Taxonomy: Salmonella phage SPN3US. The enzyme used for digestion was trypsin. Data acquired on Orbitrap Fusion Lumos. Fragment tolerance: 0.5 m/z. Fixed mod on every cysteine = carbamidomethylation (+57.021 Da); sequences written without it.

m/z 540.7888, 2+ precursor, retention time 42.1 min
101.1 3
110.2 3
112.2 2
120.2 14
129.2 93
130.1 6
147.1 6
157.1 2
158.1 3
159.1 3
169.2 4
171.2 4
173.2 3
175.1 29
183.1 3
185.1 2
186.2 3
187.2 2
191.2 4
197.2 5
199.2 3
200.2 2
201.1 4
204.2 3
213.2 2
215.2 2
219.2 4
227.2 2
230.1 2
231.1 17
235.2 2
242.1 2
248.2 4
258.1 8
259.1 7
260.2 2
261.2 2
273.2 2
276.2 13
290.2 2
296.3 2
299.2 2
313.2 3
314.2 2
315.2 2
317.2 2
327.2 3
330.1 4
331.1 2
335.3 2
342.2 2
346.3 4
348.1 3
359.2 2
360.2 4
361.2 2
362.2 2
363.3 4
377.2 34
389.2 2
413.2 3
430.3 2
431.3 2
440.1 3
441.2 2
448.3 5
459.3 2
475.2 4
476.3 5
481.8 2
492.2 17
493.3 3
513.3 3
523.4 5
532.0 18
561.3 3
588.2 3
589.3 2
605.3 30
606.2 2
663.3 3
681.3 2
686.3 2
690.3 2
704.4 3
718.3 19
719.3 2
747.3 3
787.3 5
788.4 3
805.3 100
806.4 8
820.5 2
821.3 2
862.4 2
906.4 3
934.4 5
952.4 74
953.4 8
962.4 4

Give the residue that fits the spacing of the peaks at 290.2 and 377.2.
Here the gap is 87.0, a match for serine (S) with its residue mass of 87.0.

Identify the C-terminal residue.
R = arginine.

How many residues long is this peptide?
The peptide is 9 residues long.

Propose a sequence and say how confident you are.
1. KFSILDSDR, 99%

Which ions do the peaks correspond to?
| m/z | ion |
|---|---|
| 101.1 | a1 |
| 120.2 | immonium F |
| 158.1 | y1-17 |
| 175.1 | y1 |
| 248.2 | a2 |
| 258.1 | b2-18 |
| 276.2 | b2 |
| 290.2 | y2 |
| 346.3 | b3-17 |
| 363.3 | b3 |
| 377.2 | y3 |
| 448.3 | a4 |
| 476.3 | b4 |
| 492.2 | y4 |
| 493.3 | y4+i |
| 532.0 | precursor-18^2 |
| 588.2 | y5-17 |
| 605.3 | y5 |
| 606.2 | y5+i |
| 704.4 | b6 |
| 718.3 | y6 |
| 719.3 | y6+i |
| 787.3 | y7-18 |
| 805.3 | y7 |
| 806.4 | y7+i |
| 906.4 | b8 |
| 952.4 | y8 |
| 953.4 | y8+i |